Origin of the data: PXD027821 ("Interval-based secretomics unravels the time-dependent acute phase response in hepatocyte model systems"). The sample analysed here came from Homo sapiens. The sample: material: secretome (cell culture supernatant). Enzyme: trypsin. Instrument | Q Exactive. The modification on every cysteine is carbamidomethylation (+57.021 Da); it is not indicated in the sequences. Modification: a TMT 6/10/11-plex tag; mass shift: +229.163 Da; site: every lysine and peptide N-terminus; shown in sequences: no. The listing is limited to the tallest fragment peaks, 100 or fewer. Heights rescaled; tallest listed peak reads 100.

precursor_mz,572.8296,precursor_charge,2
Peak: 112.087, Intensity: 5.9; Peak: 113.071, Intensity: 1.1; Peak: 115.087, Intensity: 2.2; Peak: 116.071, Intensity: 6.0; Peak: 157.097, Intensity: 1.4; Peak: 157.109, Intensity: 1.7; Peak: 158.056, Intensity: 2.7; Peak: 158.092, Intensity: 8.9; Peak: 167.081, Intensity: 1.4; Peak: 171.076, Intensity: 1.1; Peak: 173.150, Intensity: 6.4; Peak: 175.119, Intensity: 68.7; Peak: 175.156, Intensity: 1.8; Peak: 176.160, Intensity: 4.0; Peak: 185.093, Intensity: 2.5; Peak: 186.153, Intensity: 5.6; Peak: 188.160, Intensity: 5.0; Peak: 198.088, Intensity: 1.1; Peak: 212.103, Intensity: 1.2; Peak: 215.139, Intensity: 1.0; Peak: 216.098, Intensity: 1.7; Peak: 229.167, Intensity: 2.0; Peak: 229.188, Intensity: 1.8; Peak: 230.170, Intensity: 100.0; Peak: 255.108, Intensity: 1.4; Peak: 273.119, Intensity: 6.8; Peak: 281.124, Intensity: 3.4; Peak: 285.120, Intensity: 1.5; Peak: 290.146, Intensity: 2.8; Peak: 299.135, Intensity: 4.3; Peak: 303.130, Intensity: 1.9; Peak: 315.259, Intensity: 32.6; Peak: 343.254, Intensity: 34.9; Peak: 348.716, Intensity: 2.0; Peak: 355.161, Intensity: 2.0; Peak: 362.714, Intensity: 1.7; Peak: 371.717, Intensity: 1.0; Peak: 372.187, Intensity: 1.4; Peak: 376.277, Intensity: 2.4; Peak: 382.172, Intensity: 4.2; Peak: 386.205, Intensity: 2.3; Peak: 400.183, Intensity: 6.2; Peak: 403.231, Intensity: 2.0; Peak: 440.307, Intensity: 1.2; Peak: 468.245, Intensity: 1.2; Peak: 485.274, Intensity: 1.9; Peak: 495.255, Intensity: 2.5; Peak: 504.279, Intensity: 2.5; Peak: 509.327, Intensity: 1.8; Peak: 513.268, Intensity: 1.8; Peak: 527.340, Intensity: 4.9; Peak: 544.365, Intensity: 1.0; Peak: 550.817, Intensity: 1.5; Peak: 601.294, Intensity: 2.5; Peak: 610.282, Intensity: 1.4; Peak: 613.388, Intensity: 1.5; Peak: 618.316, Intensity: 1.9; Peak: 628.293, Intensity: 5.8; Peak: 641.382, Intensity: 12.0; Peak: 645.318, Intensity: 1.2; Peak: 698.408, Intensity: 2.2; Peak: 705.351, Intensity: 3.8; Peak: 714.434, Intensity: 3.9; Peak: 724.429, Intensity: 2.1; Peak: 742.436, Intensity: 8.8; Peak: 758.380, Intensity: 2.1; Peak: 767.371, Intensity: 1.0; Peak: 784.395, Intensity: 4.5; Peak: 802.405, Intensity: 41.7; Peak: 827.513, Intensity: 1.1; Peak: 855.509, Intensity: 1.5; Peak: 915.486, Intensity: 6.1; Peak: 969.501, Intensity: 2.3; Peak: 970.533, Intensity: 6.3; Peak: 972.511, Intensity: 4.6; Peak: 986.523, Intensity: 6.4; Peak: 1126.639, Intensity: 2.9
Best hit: LPSNTLDR, 99%
Monoisotopic mass: 1143.6451 Da
Bond coverage: 7 of 7
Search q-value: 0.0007
Source protein: DNA-dependent protein kinase catalytic subunit (PRKDC, P78527)
Position in protein: 2531-2538
Order not fixed by the main ion series: none
Fragment assignments:
| m/z | ion |
|---|---|
| 112.087 | imm(R-NH3) |
| 157.097 | internal-PS-CO |
| 157.109 | y1-H2O |
| 158.092 | y1-NH3 |
| 167.081 | internal-PS-H2O |
| 175.119 | y1 |
| 185.093 | internal-PS |
| 198.088 | internal-NT-H2O |
| 215.139 | internal-TL |
| 216.098 | internal-NT |
| 230.170 | cleaved tag |
| 273.119 | y2-NH3 |
| 281.124 | internal-PSN-H2O |
| 285.120 | internal-SNT-H2O |
| 290.146 | y2 |
| 299.135 | internal-PSN |
| 303.130 | internal-SNT |
| 315.259 | a1 |
| 343.254 | b1 |
| 386.205 | y3-NH3 |
| 400.183 | internal-PSNT |
| 403.231 | y3 |
| 440.307 | b2 |
| 504.279 | y4 |
| 509.327 | b3-H2O |
| 513.268 | internal-PSNTL |
| 527.340 | b3 |
| 601.294 | y5-NH3 |
| 613.388 | a4 |
| 618.316 | y5 |
| 628.293 | internal-PSNTLD |
| 641.382 | b4 |
| 705.351 | y6 |
| 714.434 | a5 |
| 742.436 | b5 |
| 784.395 | y7-H2O |
| 802.405 | y7 |
| 827.513 | a6 |
| 855.509 | b6 |
| 970.533 | b7 |